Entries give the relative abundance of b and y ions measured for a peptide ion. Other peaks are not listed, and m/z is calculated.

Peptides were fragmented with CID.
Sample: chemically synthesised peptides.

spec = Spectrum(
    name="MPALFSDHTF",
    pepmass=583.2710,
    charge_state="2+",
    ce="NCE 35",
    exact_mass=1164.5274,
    data=[(166.086,0.05,"y1"),(229.101,0.07,"b2"),(267.134,0.08,"y2"),(300.138,0.16,"b3"),(377.164,0.03,"y6 2+"),(404.193,0.05,"y3"),(413.222,0.16,"b4"),(450.208,0.11,"b8 2+"),(469.224,0.10,"y8 2+"),(500.731,1.00,"b9 2+"),(517.751,0.48,"y9 2+"),(519.220,0.10,"y4"),(560.290,0.34,"b5"),(606.252,0.15,"y5"),(647.322,0.03,"b6"),(753.320,0.43,"y6"),(762.349,0.07,"b7"),(866.404,0.13,"y7"),(899.408,0.15,"b8"),(937.441,0.15,"y8"),(1000.456,0.18,"b9"),(1034.494,0.15,"y9")]
)

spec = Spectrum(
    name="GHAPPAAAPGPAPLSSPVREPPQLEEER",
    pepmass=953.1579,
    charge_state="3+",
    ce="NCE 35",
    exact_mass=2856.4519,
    data=[(673.342,0.06,"b8"),(997.495,0.03,"y8"),(1044.540,0.03,"y19 2+"),(1093.066,0.72,"y20 2+"),(1128.585,0.22,"y21 2+"),(1164.103,0.12,"y22 2+"),(1199.622,0.06,"y23 2+"),(1248.148,0.25,"y24 2+"),(1296.674,1.00,"y25 2+"),(1332.193,0.22,"y26 2+")]
)

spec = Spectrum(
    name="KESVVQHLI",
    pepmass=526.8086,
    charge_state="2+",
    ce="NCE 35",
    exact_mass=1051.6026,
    data=[(222.626,0.02,"b4 2+"),(245.186,0.06,"y2"),(258.145,0.03,"b2"),(382.245,0.12,"y3"),(398.240,0.01,"y7 2+"),(404.719,0.54,"b7 2+"),(444.245,0.03,"b4"),(461.261,1.00,"b8 2+"),(462.761,0.01,"y8 2+"),(510.303,0.07,"y4"),(543.314,0.04,"b5"),(609.372,0.07,"y5"),(671.372,0.09,"b6"),(708.440,0.02,"y6"),(795.472,0.12,"y7"),(808.431,0.24,"b7"),(921.515,0.01,"b8"),(924.515,0.14,"y8")]
)

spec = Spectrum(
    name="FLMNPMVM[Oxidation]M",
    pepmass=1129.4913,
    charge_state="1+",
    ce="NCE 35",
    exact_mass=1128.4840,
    data=[(396.162,0.06,"y3"),(506.243,0.03,"b4"),(527.203,0.02,"y4"),(603.296,0.02,"b5"),(624.255,1.00,"y5"),(734.336,0.11,"b6"),(738.298,0.27,"y6"),(833.405,0.57,"b7"),(869.339,0.11,"y7"),(980.440,0.64,"b8")]
)

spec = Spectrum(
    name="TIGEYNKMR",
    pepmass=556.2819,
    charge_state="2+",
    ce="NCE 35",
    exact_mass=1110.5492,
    data=[(175.119,0.02,"y1"),(215.139,0.07,"b2"),(272.160,0.02,"b3"),(306.159,0.04,"y2"),(356.184,0.05,"y5 2+"),(401.203,0.03,"b4"),(420.705,0.02,"y6 2+"),(434.254,0.04,"y3"),(449.216,1.00,"y7 2+"),(505.758,0.11,"y8 2+"),(548.297,0.26,"y4"),(711.361,0.20,"y5"),(806.404,0.01,"b7"),(840.403,0.04,"y6"),(897.425,0.86,"y7"),(937.445,0.03,"b8")]
)

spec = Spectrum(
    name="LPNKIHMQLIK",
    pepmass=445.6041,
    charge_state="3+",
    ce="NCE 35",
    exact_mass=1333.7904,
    data=[(147.113,0.02,"y1"),(211.144,0.02,"b2"),(352.216,0.03,"b6 2+"),(373.281,0.01,"y3"),(385.223,0.02,"y6 2+"),(417.736,0.02,"b7 2+"),(453.282,0.01,"b4"),(481.766,0.02,"b8 2+"),(501.340,0.02,"y4"),(505.813,0.02,"y8 2+"),(538.308,0.13,"b9 2+"),(562.834,0.15,"y9 2+"),(594.850,0.13,"b10 2+"),(611.360,1.00,"y10 2+"),(632.380,0.05,"y5"),(769.439,0.02,"y6"),(882.523,0.02,"y7")]
)